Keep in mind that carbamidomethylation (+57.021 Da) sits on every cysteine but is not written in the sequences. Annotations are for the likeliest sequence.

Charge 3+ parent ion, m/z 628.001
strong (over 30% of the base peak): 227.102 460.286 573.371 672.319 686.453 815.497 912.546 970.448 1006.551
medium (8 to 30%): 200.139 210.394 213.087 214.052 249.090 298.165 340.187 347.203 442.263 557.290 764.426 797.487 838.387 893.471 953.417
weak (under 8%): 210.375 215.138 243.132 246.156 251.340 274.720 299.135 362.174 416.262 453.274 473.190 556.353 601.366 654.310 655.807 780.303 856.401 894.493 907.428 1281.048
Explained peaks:
| m/z | ion |
|---|---|
| 246.16 | y2 +AR |
| 347.20 | y3 +T |
| 460.29 | y4 +L |
| 573.37 | y5 +I |
| 686.45 | y6 +L |
| 815.50 | y7 +E |
| 912.55 | y8 +P |
| 856.40 | b8 |
| 970.45 | b9 +N |
| 797.49 | y7-H2O |
| 838.39 | b8-H2O |
| 953.42 | b9-NH3 |
| 213.09 | int(DP) |
| 215.14 | int(LT) |
| 227.10 | int(PE) |
| 243.13 | int(LE) |
| 340.19 | int(PEL) |
| 473.19 | int(LEDD) |
Suggested sequence: SKLEDDPANPELILTAR
ID confidence: confident, 99%
Lower-ranked matches: none
Modifications: none
Calculated monoisotopic mass: 1880.9844 Da
Bond coverage: 8 of 16

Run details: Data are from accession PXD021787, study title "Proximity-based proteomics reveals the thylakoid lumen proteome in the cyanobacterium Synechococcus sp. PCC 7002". Species listed for the study: Synechococcus sp. and Picosynechococcus sp. PCC 7002. Conditions of this sample: strain: PCC 7002; material: cells; medium: A+ medium, 37 °C, continuous light; treatment: biotin-phenol 2.5 mM 30 min then H2O2 10 mM 1 min (APEX2 labelling); extract: streptavidin enrichment of biotinylated proteins, on-bead trypsin digest. Proteolysis: trypsin. MS used: Q Exactive HF-X. The peak lists were processed by MaxQuant, which moves fragments of known charge to their 1+ m/z.